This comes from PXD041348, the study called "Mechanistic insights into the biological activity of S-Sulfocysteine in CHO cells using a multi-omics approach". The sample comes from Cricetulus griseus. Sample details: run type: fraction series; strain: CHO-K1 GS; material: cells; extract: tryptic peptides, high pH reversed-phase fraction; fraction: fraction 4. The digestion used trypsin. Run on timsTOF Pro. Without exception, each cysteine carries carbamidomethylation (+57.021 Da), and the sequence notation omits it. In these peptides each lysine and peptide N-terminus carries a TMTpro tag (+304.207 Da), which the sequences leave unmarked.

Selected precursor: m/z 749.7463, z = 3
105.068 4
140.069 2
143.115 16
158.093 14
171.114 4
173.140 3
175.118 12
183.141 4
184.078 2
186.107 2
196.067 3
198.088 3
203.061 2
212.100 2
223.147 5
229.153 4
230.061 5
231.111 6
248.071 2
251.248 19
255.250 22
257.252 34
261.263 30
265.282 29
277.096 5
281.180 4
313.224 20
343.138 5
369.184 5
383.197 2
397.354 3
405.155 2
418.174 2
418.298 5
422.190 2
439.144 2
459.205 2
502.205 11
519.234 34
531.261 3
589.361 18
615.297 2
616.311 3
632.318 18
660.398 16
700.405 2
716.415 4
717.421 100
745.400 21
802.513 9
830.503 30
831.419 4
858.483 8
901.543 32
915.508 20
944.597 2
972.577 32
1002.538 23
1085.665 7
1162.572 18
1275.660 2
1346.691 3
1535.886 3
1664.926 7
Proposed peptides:
* LGNAGIAALCSGLLLPSCR 99%
Modified residues: only the fixed ones | Monoisotopic mass: 2246.2200 Da | Precursor mass error: -1.3 ppm | Share of listed intensity explained: 63% | Backbone bonds with an ion: 15 of 18 | Protein: Ribonuclease inhibitor (Rnh1, A0A061IDQ0) | Protein positions: 272-290 | Organism: Cricetulus griseus | Measured neutral mass: 2246.217 Da
Peak annotations: y1-17 158.093, int GI 171.114, y1 175.118, int CS-18 230.061, int CS 248.071, y3-17 405.155, int LCSG 418.174, b1 418.298, y4-17 502.205, y4 519.234, b3 589.361, y5-17 615.297, y5 632.318, b4 660.398, b5 717.421, y6 745.400, a6 802.513, b6 830.503, y7 858.483, b7 901.543, y8 915.508, b8 972.577, y9 1002.538, b9 1085.665, y10 1162.572, y11 1275.660, y12 1346.691